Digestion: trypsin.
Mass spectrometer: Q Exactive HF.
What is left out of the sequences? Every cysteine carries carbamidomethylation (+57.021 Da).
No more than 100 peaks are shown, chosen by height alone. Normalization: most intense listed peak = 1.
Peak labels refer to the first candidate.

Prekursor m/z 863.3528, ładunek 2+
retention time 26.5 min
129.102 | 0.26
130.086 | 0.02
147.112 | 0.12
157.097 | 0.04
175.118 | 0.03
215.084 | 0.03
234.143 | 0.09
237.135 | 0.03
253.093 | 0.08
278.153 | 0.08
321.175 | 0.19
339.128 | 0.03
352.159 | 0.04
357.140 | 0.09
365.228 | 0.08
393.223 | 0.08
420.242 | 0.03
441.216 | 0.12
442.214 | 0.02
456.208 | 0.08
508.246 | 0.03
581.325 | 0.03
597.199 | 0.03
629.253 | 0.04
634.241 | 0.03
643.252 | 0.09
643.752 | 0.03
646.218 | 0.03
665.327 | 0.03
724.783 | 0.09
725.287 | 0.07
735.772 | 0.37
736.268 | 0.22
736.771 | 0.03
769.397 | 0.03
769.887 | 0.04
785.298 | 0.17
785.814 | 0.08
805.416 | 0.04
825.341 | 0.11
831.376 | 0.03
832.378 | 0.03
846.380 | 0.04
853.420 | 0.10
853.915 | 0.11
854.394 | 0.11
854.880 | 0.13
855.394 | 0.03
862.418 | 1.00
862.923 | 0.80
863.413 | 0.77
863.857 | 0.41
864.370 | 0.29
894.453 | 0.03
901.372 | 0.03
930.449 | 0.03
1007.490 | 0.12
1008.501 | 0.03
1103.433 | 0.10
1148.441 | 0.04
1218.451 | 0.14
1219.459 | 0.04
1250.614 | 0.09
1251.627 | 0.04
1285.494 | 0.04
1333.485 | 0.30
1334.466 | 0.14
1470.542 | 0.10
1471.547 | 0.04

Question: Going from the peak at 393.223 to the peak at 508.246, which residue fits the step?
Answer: Spacing 115.023 -> aspartate (D), residue mass 115.027.

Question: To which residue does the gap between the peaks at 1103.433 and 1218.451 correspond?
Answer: Delta = 115.018; match: aspartate (D) (residue mass 115.027).

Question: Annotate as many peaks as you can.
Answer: 147.112 y(1) +K | 278.153 y(2) +M | 441.216 y(3) +Y | 825.341 y(6) +CSH | 1103.433 y(8) +YD | 1218.451 y(9) +D | 1333.485 y(10) +D | 1470.542 y(11) +H | 735.772 y(11)²⁺ | 785.298 y(12)²⁺ +V | 157.097 b(2) +GV | 393.223 b(4) +VH | 508.246 b(5) +D | 901.372 b(8) +DYD | 1148.441 b(10) +CS | 1285.494 b(11) +H | 643.252 b(11)²⁺ | 724.783 b(12)²⁺ +Y | 130.086 y(1)-NH3 | 634.241 b(11)-H2O²⁺ | 129.102 a(2) | 365.228 a(4) | 237.135 internal VH | 253.093 internal HD | 352.159 internal VHD | 643.752 b(11)²⁺ iso1 | 725.287 b(12)²⁺ iso1 | 736.268 y(11)²⁺ iso1 | 736.771 y(11)²⁺ iso2 | 1219.459 y(9) iso1 | 1471.547 y(11) iso1

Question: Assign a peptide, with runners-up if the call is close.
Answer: GVVHDDYDCSHYMK (secure, 99%)

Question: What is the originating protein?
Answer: Methionine aminopeptidase 2 (100117535, A0A7M7G2S0), residues 367 to 380.

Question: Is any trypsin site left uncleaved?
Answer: Zero missed sites.